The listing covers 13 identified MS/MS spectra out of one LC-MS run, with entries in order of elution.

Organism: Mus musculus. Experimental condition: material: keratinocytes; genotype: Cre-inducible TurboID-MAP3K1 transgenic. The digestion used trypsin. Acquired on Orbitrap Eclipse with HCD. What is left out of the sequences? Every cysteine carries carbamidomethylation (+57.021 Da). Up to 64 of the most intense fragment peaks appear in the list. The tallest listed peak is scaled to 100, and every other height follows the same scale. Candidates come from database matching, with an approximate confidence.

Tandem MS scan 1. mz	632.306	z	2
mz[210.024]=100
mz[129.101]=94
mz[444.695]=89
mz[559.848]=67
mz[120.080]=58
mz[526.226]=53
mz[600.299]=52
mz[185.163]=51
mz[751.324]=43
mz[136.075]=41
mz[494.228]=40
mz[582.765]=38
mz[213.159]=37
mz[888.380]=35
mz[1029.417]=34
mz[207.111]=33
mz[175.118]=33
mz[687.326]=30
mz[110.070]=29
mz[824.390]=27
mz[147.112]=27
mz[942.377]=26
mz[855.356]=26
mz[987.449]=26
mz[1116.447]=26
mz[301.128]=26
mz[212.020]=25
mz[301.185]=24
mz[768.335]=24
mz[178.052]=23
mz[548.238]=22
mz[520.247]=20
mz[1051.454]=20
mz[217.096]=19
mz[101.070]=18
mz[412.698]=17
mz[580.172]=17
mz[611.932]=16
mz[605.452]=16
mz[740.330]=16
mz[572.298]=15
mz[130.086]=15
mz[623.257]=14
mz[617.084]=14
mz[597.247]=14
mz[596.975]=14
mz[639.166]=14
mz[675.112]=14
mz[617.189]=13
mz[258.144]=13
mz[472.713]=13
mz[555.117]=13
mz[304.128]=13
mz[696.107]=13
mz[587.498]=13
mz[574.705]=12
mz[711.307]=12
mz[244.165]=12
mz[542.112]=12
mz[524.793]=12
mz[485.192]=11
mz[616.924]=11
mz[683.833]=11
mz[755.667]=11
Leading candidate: VLYHDVQM[+15.9949]DK
How sure: very high, 99%
Molecular formula: C55H86N14O18S
Calculated mass: 1262.5965 Da
Bond coverage: 5 of 9
Organism: Mus musculus
Matched peaks:
y1-H2O	129.10
y7²⁺	444.70
y8²⁺	526.23
precursor-CH4SO²⁺	600.30
a2	185.16
y6	751.32
Y immonium	136.08
y8-CH4SO²⁺	494.23
y9²⁺	582.77
b2	213.16
y7	888.38
y6-CH4SO	687.33
H immonium	110.07
y7-CH4SO	824.39
y1	147.11
y8-CH4SO	987.45
y8	1051.45
Q immonium	101.07
y7-CH4SO²⁺	412.70
y5-CH4SO	572.30
y1-NH3	130.09

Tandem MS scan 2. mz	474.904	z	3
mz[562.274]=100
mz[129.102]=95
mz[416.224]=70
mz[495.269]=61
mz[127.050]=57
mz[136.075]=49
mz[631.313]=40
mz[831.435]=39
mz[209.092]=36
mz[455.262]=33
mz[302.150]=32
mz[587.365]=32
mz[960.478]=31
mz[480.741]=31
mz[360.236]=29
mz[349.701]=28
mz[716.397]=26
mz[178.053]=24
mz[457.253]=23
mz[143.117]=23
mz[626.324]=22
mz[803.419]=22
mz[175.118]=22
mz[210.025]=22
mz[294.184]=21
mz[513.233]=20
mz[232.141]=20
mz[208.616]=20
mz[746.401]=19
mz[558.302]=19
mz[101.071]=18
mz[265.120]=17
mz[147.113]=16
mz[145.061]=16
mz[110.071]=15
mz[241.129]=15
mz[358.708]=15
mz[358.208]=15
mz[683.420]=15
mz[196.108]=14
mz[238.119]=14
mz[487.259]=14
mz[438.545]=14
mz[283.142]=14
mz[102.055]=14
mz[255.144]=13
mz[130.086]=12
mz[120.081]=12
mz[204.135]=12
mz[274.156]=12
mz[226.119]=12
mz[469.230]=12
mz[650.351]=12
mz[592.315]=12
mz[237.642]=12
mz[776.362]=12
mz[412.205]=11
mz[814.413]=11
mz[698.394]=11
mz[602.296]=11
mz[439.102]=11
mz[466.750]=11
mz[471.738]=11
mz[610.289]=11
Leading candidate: SPAGAEPPSAAAPSGR
How sure: high, 90%
Molecular formula: C59H95N19O22
Calculated mass: 1421.6899 Da
Bond coverage: 7 of 15
Organism: Mus musculus
Matched peaks:
y4	416.22
y3-NH3	302.15
y1	175.12
b6	513.23
y2	232.14
y4²⁺	208.62
y6	558.30
b3-H2O	238.12
y5	487.26
E immonium	102.06
precursor-NH3³⁺	469.23
b9-H2O	776.36
b7	610.29

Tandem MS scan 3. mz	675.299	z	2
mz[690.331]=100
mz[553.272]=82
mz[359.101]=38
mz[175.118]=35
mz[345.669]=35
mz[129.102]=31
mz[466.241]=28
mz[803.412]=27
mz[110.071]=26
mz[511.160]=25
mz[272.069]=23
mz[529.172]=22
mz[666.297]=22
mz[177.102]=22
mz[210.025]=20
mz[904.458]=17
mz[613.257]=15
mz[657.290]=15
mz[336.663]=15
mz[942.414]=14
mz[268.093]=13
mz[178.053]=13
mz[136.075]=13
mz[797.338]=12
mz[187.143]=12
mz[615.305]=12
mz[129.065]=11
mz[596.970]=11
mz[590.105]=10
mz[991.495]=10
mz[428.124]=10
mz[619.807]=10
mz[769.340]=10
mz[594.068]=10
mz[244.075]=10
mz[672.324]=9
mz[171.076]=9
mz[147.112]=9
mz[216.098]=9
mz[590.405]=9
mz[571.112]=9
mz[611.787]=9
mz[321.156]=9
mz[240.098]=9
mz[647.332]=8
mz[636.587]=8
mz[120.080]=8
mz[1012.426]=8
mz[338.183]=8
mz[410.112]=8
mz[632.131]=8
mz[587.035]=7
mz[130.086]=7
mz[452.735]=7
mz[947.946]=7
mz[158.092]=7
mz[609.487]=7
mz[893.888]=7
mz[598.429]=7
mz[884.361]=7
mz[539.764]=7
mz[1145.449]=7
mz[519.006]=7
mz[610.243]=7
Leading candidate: [-17.0265]-QCSSTLHSGAYR
How sure: very high, 99%
Molecular formula: C55H84N18O20S
Calculated mass: 1348.5830 Da
Bond coverage: 9 of 11
Organism: Mus musculus
Matched peaks:
y6	690.33
y5	553.27
b3	359.10
y1	175.12
y6²⁺	345.67
y4	466.24
y7	803.41
H immonium	110.07
b2	272.07
b5-H2O	529.17
precursor-H2O²⁺	666.30
y8	904.46
y6-H2O²⁺	336.66
Y immonium	136.08
int GA	129.07
y9	991.50
b4-H2O	428.12
a2	244.08
y6-H2O	672.32
int SGA	216.10
y2-NH3	321.16
b10	1012.43
y2	338.18
y8²⁺	452.74
y1-NH3	158.09
b8	884.36
y10²⁺	539.76

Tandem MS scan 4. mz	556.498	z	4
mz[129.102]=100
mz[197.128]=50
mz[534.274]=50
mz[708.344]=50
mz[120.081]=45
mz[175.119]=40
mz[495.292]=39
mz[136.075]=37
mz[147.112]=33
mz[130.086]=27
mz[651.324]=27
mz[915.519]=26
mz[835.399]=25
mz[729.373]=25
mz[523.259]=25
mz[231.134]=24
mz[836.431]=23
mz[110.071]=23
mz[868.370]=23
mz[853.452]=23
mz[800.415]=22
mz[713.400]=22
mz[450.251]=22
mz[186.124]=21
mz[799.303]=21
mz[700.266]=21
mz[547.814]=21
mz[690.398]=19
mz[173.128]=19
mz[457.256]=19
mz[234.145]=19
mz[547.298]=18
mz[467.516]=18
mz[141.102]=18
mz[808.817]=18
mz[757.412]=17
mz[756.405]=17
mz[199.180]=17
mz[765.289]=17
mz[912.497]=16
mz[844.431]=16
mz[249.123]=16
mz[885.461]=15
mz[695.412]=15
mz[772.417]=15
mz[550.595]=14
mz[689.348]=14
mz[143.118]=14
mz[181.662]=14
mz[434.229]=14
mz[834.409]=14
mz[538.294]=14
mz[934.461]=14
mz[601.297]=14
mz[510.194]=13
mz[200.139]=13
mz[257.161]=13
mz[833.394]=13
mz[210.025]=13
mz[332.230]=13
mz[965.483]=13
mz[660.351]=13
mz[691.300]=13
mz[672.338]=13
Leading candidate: [+42.0106]-TERFDCHHCNESLYGKK
How sure: high, 90%
Molecular formula: C93H139N29O31S2
Calculated mass: 2221.9633 Da
Bond coverage: 6 of 16
Organism: Mus musculus
Matched peaks:
y1-H2O	129.10
F immonium	120.08
y4	495.29
Y immonium	136.08
y1	147.11
y1-NH3	130.09
H immonium	110.07
b12-H2O²⁺	799.30
b10²⁺	700.27
y6	695.41
b11³⁺	510.19
y3	332.23
b5	691.30

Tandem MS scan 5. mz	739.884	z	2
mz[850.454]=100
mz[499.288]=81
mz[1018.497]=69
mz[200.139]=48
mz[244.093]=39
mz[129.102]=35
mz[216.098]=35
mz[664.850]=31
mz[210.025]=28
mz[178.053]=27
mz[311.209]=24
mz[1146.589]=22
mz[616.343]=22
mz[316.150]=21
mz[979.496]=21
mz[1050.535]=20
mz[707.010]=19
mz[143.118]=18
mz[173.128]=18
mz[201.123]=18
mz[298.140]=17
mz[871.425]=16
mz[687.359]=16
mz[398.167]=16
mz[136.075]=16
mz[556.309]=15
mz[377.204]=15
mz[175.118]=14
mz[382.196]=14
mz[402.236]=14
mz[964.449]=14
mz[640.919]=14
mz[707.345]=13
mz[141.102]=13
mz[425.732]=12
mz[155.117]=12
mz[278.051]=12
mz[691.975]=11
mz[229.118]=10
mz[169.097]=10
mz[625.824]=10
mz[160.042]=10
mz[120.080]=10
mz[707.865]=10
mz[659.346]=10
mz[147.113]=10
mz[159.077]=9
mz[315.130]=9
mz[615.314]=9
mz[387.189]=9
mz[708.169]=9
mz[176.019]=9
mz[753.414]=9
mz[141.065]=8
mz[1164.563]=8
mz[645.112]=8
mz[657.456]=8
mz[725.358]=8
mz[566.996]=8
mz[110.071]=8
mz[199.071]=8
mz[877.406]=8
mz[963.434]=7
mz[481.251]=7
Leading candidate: LDSLAEPHGLSSPR
How sure: very high, 99%
Molecular formula: C63H103N19O22
Calculated mass: 1477.7525 Da
Bond coverage: 8 of 13
Organism: Mus musculus
Matched peaks:
y8	850.45
y11-NH3	1146.59
y6	616.34
b3	316.15
y9	979.50
y10	1050.54
a2	201.12
b3-H2O	298.14
y7²⁺	377.20
y1	175.12
y8²⁺	425.73
b2	229.12
y12²⁺	625.82
int DSLA	387.19
H immonium	110.07
y9-H2O²⁺	481.25

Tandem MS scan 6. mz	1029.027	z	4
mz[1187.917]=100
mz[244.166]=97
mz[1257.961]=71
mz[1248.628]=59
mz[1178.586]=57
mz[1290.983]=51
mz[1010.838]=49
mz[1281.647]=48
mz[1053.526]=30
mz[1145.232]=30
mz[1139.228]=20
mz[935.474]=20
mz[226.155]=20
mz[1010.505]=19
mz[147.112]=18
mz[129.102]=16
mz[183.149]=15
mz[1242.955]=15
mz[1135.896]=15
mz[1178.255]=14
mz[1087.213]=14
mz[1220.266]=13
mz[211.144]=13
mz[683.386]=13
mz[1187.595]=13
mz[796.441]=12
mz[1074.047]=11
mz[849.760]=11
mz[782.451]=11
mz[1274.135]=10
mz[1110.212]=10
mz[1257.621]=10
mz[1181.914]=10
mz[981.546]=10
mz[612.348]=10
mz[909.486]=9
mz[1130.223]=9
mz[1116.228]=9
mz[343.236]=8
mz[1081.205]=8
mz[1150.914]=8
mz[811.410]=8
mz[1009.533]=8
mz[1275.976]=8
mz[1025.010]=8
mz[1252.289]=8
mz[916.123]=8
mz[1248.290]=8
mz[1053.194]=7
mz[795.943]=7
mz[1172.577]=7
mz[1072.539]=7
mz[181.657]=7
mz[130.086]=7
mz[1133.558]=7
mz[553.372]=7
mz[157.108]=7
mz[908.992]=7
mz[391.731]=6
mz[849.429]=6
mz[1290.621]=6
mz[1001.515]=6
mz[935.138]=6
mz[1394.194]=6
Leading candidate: RQVVEAVQAPVQERPEAEEERDSLGPEQTSSQPLVPK
How sure: high, 90%
Molecular formula: C174H286N52O63
Calculated mass: 4112.0774 Da
Bond coverage: 15 of 36
Organism: Mus musculus
Matched peaks:
y2	244.17
b27³⁺ 13C	1010.84
y2-H2O	226.16
b27³⁺	1010.51
y1	147.11
y1-H2O	129.10
b6	683.39
b32³⁺	1187.60
b14²⁺ 13C	796.44
b22³⁺ 13C	849.76
b7	782.45
b34³⁺	1257.62
b9	981.55
b5	612.35
b16²⁺ 13C	909.49
y3	343.24
b24³⁺	916.12
b28³⁺	1053.19
b14²⁺	795.94
y1-NH3	130.09
y5	553.37
b16²⁺	908.99
b7²⁺	391.73
b22³⁺	849.43
b25³⁺	935.14

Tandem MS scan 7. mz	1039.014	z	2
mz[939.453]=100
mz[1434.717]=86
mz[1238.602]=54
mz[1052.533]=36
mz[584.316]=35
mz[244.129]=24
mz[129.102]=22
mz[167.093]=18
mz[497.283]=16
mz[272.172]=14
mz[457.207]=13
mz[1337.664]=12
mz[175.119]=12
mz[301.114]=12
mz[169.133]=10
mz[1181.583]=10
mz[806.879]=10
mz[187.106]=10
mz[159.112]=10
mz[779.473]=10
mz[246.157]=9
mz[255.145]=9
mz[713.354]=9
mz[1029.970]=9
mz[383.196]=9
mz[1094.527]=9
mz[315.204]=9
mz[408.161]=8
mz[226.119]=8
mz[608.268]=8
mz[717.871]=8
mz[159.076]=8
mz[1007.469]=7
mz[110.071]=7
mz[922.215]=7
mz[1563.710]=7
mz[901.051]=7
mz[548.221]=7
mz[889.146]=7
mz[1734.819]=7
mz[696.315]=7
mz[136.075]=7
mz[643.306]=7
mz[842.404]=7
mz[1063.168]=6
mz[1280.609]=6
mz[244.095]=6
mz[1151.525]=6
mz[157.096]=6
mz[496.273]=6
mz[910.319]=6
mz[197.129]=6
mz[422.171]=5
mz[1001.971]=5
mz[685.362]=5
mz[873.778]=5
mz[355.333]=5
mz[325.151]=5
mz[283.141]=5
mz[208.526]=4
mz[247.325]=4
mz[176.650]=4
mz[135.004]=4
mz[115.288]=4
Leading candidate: SVGVGNEPVGELPEESPQPR
How sure: very high, 99%
Molecular formula: C88H141N25O33
Calculated mass: 2076.0124 Da
Bond coverage: 15 of 19
Matched peaks:
y8	939.45
y13	1434.72
y11	1238.60
y9	1052.53
y5	584.32
b3	244.13
int VG-CO	129.10
y4	497.28
y2	272.17
y12	1337.66
y1	175.12
int GNE	301.11
int PV-CO	169.13
y10	1181.58
b2	187.11
a2	159.11
y2-NH3	255.15
y6	713.35
y3-NH3	383.20
b3-H2O	226.12
y13²⁺	717.87
b11-H2O	1007.47
b16-NH3	1563.71
y16	1734.82
b7	643.31
y7	842.40
int VG	157.10
int PVGEL	496.27
int PV	197.13

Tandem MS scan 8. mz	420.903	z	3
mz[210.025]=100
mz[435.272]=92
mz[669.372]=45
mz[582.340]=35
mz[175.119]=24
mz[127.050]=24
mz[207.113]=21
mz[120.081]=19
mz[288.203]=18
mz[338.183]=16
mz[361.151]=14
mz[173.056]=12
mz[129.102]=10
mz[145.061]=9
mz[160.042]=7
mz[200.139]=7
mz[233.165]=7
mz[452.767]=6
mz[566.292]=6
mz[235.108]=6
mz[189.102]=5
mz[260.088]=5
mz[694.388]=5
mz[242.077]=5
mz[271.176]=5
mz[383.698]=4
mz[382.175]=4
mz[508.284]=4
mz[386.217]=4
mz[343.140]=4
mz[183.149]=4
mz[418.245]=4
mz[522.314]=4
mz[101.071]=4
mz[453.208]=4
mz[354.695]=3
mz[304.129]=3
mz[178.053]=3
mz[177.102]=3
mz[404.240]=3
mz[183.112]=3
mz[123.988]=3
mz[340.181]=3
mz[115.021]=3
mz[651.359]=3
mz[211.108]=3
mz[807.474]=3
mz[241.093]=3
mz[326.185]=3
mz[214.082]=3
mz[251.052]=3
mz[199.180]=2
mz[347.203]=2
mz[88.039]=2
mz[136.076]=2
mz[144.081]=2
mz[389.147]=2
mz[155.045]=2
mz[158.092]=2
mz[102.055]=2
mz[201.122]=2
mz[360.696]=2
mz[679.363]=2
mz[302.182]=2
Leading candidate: NLEPLKLDYR
How sure: high, 90%
Molecular formula: C57H93N15O17
Calculated mass: 1259.6874 Da
Bond coverage: 7 of 9
Organism: Mus musculus
Matched peaks:
y1	175.12
y2	338.18
a2	200.14
y7²⁺	452.77
y4	566.29
y5	694.39
y8-H2O²⁺	508.28
y3	453.21
y6²⁺	404.24
b2-NH3	211.11
y6	807.47
D immonium	88.04
Y immonium	136.08
y1-NH3	158.09
E immonium	102.06
y7³⁺	302.18

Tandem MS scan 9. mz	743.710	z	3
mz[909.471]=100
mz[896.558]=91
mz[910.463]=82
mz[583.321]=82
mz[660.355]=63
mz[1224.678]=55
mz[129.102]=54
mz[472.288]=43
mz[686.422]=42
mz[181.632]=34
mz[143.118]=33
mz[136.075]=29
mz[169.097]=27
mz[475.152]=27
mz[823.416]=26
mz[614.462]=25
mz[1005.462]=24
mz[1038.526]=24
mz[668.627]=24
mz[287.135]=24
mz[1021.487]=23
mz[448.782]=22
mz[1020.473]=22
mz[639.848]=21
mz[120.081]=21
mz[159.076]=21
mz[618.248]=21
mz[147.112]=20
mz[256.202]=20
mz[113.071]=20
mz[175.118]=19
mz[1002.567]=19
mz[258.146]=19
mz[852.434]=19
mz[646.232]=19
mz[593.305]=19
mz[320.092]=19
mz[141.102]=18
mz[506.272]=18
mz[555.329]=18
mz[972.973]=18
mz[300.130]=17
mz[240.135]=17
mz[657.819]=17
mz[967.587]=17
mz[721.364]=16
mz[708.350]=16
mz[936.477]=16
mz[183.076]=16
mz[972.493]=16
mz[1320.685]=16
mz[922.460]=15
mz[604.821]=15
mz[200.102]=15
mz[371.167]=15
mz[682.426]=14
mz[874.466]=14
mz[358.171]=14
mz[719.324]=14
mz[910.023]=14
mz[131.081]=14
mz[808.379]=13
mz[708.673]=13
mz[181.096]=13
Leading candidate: SAQASSSEKEPCAPLTIPSIR
How sure: high, 90%
Molecular formula: C93H157N27O34S
Calculated mass: 2228.1107 Da
Bond coverage: 9 of 20
Organism: Mus musculus
Matched peaks:
y8	896.56
y11	1224.68
y4	472.29
y6	686.42
b10	1005.46
b3	287.14
y8²⁺	448.78
b2	159.08
y1	175.12
y9	967.59
y17²⁺	936.48
b4	358.17
a2	131.08

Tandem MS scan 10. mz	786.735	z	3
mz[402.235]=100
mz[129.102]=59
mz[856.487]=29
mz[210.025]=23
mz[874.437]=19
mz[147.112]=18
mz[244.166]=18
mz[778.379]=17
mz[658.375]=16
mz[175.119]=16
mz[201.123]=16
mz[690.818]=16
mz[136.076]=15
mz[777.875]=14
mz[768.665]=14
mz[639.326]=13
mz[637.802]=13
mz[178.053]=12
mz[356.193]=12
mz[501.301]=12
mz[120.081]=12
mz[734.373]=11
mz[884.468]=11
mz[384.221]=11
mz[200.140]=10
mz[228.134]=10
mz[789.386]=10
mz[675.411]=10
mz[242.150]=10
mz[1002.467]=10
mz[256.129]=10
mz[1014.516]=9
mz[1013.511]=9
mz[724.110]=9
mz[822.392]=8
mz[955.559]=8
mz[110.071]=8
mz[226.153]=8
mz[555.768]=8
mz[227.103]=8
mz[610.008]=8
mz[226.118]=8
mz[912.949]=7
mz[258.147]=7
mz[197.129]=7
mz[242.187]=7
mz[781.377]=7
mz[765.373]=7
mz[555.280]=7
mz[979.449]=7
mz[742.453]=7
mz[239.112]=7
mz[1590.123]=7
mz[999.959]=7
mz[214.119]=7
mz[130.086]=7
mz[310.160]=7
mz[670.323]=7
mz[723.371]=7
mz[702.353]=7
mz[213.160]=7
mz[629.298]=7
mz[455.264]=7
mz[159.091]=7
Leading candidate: LSLKDTPEENM[+15.9949]EVNIQVPSAK
How sure: very high, 99%
Molecular formula: C100H168N26O37S
Calculated mass: 2357.1784 Da
Bond coverage: 11 of 20
Organism: Mus musculus
Matched peaks:
y4	402.24
y1-H2O	129.10
y8	856.49
y1	147.11
b6	658.38
b2	201.12
b11²⁺	637.80
int NIQ	356.19
y5	501.30
b8	884.47
y4-H2O	384.22
y2-H2O	200.14
y5-H2O²⁺	242.15
int PSA	256.13
b9 13C	1014.52
b9	1013.51
y9	955.56
b10-NH3²⁺	555.77
b10-H2O²⁺	555.28
y7	742.45
y1-NH3	130.09
int VNIQ	455.26

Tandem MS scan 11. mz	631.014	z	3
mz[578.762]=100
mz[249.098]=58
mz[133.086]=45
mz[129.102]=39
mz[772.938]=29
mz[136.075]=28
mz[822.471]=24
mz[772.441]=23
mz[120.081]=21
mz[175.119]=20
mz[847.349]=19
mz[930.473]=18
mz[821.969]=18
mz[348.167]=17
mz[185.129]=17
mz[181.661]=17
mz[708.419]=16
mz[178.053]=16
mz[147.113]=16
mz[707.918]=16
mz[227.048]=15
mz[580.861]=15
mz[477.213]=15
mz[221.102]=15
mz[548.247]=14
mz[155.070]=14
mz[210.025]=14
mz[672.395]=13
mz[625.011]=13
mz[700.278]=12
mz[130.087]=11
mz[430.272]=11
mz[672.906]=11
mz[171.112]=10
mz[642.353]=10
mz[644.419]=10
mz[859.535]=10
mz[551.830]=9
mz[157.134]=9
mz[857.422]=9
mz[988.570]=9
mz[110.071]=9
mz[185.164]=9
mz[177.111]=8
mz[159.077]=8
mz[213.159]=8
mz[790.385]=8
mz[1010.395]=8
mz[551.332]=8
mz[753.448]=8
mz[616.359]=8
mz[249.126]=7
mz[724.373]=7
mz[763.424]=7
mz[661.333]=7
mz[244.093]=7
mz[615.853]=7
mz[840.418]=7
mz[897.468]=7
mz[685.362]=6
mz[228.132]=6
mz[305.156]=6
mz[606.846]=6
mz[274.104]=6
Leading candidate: [-17.0265]-QHVEAIELESKDLLKR
How sure: very high, 99%
Molecular formula: C83H139N23O27
Calculated mass: 1890.0211 Da
Bond coverage: 10 of 15
Matched peaks:
b2	249.10
y13²⁺ 13C	772.94
y14²⁺ 13C	822.47
y13²⁺	772.44
y1	175.12
y14²⁺	821.97
b3	348.17
y12²⁺ 13C	708.42
y12²⁺	707.92
b4	477.21
a2	221.10
b5	548.25
y11²⁺	672.40
precursor-H2O³⁺	625.01
y7²⁺	430.27
y5	644.42
y7	859.54
y9²⁺ 13C	551.83
y8	988.57
H immonium	110.07
b7	790.39
y9²⁺	551.33
y10²⁺ 13C	616.36
y13-H2O²⁺	763.42
b6	661.33
y10²⁺	615.85
y10-H2O²⁺	606.85

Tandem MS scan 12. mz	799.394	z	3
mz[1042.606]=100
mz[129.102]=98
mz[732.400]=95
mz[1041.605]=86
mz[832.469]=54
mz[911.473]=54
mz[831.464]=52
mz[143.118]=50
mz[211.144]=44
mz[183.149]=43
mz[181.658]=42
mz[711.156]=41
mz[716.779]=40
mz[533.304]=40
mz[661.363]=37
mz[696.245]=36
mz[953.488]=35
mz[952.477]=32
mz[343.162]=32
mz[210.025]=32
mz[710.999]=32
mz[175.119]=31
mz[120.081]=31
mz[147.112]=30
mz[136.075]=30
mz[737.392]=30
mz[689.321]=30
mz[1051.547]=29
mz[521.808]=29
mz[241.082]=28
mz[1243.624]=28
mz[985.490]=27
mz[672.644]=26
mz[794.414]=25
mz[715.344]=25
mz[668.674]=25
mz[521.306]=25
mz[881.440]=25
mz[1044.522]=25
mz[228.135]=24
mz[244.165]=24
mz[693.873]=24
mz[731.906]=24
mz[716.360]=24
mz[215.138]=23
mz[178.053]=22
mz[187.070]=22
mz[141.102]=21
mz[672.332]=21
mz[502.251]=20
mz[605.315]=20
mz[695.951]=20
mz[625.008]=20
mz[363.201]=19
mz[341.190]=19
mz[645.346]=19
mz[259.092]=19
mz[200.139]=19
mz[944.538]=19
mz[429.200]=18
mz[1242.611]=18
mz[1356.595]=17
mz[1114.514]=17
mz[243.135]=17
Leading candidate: GPSNQDLQAGEEEPLVAQGLTSR
How sure: high, 90%
Molecular formula: C99H162N30O39
Calculated mass: 2395.1615 Da
Bond coverage: 7 of 22
Organism: Mus musculus
Matched peaks:
y10 13C	1042.61
y7	732.40
y10	1041.61
y8 13C	832.47
y8	831.46
y5	533.30
y6	661.36
y1	175.12
y10²⁺ 13C	521.81
y10²⁺	521.31
y3	363.20

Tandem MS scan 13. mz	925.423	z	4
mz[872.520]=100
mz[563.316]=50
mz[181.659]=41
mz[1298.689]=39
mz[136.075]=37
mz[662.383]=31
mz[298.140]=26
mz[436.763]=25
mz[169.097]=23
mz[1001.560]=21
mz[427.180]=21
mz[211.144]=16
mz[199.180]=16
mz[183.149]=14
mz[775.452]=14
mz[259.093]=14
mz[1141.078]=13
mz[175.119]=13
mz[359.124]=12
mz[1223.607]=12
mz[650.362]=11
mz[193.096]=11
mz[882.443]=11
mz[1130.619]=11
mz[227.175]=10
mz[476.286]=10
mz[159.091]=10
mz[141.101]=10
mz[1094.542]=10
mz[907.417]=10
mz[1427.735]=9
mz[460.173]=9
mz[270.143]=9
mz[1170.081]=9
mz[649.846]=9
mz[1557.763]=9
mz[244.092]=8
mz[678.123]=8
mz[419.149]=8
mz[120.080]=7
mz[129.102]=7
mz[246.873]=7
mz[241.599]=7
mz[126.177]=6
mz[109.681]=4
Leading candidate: LISDFEDTDGEGGAYTDNELEEPAEEPLVSSITR
How sure: high, 90%
Molecular formula: C157H240N38O65
Calculated mass: 3697.6643 Da
Bond coverage: 9 of 33
Organism: Mus musculus
Matched peaks:
y8	872.52
y5	563.32
y12	1298.69
Y immonium	136.08
y6	662.38
int EPA	298.14
y8²⁺	436.76
int PA	169.10
y9	1001.56
int EEPA	427.18
int PL	211.14
a2	199.18
int PL-CO	183.15
int EE	259.09
y1	175.12
b2	227.18
y4	476.29
int PA-CO	141.10
y13	1427.74
y12²⁺	649.85
int NE	244.09
F immonium	120.08